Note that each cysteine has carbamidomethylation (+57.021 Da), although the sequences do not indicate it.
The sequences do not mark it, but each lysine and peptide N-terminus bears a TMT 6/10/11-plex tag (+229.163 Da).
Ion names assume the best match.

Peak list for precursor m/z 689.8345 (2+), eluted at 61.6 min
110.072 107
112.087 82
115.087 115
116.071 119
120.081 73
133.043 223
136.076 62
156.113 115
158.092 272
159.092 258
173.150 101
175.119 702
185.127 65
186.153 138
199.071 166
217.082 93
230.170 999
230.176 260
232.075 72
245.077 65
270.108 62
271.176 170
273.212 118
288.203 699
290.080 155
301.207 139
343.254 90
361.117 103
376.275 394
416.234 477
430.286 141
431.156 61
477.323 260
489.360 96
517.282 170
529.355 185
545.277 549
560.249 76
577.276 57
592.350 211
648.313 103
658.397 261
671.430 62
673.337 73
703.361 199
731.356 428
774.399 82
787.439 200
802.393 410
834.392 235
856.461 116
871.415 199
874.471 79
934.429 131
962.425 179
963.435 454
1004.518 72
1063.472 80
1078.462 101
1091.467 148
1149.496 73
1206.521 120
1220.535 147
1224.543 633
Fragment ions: 230.170 is cleaved tag, 175.119 is y(1), 288.203 is y(2), 545.277 is b(3), 416.234 is b(2), 963.435 is y(7), 731.356 is b(4), 802.393 is b(5), 158.092 is y(1)-NH3, 159.092 is immonium W, 834.392 is y(6), 133.043 is immonium C(cam), 703.361 is a(4), 962.425 is b(6), 517.282 is a(3), 271.176 is y(2)-NH3, 290.080 is internal CE, 1091.467 is b(7), 301.207 is b(1), 934.429 is a(6), 273.212 is a(1), 361.117 is internal ACE, 648.313 is y(5), 1078.462 is y(8), 217.082 is internal DE-CO, 774.399 is a(5), 112.087 is immonium R-NH3, 1063.472 is a(7), 560.249 is y(4)-NH3, 232.075 is internal AC, 245.077 is internal DE, 431.156 is internal DEW, 577.276 is y(4)
First choice: ADEWACELR [0.99]
PTMs: only the fixed ones
Elemental formula: C56[13C]4H92N15[15N]O19S
Calculated monoisotopic mass: 1377.6550 Da
Intensity explained: 63%
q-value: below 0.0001
Protein: Endoplasmic reticulum protein SC65 (P3H4, Q92791)
Position in protein: 96-104
Protein's organism: Homo sapiens
Precursor neutral mass: 1377.654 Da
Residues whose order the peaks leave open: none
Likely co-fragmented peptide: LSVEESEAAGDGVDTK/3 at m/z 689.03, with 376.275 is y(1), 430.286 is b(2), 477.323 is y(2), 529.355 is b(3), 592.350 is y(3), 658.397 is b(4), 787.439 is b(5), 874.471 is b(6)

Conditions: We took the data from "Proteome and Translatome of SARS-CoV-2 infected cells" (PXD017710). The sample material stems from Homo sapiens. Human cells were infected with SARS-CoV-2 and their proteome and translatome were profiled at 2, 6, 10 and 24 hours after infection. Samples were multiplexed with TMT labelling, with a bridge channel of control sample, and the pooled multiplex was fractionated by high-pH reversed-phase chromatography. The sample: run type: fraction series; material: cells; fraction: 2. Cleavage enzyme: trypsin. The fragmentation method was HCD, and the measurements were made on Q Exactive HF.